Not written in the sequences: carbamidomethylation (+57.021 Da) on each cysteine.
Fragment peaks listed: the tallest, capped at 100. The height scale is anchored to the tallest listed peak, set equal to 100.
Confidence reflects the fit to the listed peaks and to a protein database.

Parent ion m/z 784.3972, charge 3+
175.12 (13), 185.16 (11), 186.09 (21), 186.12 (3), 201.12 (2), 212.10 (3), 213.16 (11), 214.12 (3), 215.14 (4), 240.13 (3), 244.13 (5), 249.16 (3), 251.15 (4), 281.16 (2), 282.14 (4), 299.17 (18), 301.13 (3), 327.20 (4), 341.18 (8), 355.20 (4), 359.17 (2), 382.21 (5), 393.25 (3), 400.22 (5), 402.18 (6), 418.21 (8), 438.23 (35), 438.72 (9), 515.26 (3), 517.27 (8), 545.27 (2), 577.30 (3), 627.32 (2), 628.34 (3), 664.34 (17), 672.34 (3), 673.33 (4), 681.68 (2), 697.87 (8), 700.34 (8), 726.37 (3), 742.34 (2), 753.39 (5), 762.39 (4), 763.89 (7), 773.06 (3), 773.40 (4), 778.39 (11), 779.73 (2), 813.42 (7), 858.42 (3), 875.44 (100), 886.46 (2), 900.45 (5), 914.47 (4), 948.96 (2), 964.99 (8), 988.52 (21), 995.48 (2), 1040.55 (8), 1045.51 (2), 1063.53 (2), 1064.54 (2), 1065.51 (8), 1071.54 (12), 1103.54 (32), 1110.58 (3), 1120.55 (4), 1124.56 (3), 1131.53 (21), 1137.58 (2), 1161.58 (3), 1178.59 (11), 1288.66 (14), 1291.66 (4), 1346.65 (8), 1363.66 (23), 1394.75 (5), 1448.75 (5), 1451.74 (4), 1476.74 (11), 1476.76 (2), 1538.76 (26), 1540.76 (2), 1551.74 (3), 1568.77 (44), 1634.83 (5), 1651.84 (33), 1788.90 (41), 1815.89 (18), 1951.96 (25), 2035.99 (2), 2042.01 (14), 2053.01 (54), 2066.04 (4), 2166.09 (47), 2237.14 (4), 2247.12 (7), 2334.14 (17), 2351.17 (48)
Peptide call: NALTYHLSYGKDLPNFVQDR 99%
PTMs: none
Calculated monoisotopic mass: 2350.1706 Da
Precursor mass error: -0.3 ppm
Share of listed intensity explained: 66%
Cleavages seen: 18 of 19
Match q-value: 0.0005
From protein: Peptidase metallopeptidase domain-containing protein (NEMVEDRAFT_v1g164094, A7RY78)
Residues: 103-122
Organism: Nematostella vectensis
Neutral mass: 2350.170 Da
Residues whose order the peaks leave open: Q18-D19
Marked peaks: y1 at 175.12, y3 at 418.21, y4 at 517.27, y5 at 664.34, y6 at 778.39, y7 at 875.44, y8 at 988.52, y9 at 1103.54, y11 at 1288.66, y12 at 1451.74, y12^2 at 726.37, y13 at 1538.76, y14 at 1651.84, y15 at 1788.90, y16 at 1951.96, y17 at 2053.01, y18 at 2166.09, y19 at 2237.14, b2 at 186.09, b3 at 299.17, b4 at 400.22, b6 at 700.34, b7 at 813.42, b8 at 900.45, b9 at 1063.53, b10 at 1120.55, b12 at 1363.66, b13 at 1476.74, y7-NH3 at 858.42, y14-NH3 at 1634.83, y17-NH3 at 2035.99, b3-H2O at 281.16, b3-NH3 at 282.14, b4-H2O at 382.21, b5-H2O at 545.27, b9-H2O at 1045.51, b12-NH3 at 1346.65, b12-H2O^2 at 673.33, a6 at 672.34, a13 at 1448.75, precursor at 2351.17, int. GK at 186.12, int. LS at 201.12, int. PN at 212.10, int. LT at 215.14, int. KD at 244.13, int. HL at 251.15, int. YH at 301.13, int. PNF at 359.17, int. TYH at 402.18, int. LTYH at 515.26

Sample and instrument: Biological source: Nematostella vectensis. Peptides were produced with trypsin as the protease. Instrument: Q Exactive. Processing: isotope clusters collapsed and converted to charge 1; other peaks left as measured.